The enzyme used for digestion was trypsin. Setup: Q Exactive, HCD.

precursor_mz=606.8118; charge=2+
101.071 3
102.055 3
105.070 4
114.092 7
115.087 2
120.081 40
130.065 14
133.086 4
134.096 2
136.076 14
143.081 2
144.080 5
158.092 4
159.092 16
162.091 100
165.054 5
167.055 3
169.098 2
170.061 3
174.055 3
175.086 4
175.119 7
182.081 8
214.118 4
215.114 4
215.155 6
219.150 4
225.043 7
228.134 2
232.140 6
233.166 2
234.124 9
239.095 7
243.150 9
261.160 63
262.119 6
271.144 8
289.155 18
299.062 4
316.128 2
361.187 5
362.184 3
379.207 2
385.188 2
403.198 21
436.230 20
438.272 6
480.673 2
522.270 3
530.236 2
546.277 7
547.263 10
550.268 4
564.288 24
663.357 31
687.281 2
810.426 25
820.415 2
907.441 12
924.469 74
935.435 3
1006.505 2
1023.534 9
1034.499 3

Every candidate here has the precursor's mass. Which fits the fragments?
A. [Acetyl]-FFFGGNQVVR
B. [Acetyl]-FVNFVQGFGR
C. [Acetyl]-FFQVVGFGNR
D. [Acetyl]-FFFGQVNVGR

B
Series b and y, matched ions: 2 for A, 12 for B, 6 for C and 3 for D.

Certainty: highly likely, 85%
Interpreted peaks: 101.071 is Q immonium, 120.081 is F immonium, 158.092 is y1-NH3, 162.091 is a1, 175.119 is y1, 214.118 is internal VN, 215.114 is y2-NH3, 228.134 is internal VQ, 232.140 is y2, 234.124 is internal NF-CO, 261.160 is a2, 262.119 is internal NF, 271.144 is b2-H2O, 289.155 is b2, 361.187 is internal VNF, 362.184 is y3-NH3, 379.207 is y3, 385.188 is b3-H2O, 403.198 is b3, 436.230 is y4, 522.270 is a4, 547.263 is y5-NH3, 550.268 is b4, 564.288 is y5, 663.357 is y6, 810.426 is y7, 907.441 is y8-NH3, 924.469 is y8, 1006.505 is y9-NH3, 1023.534 is y9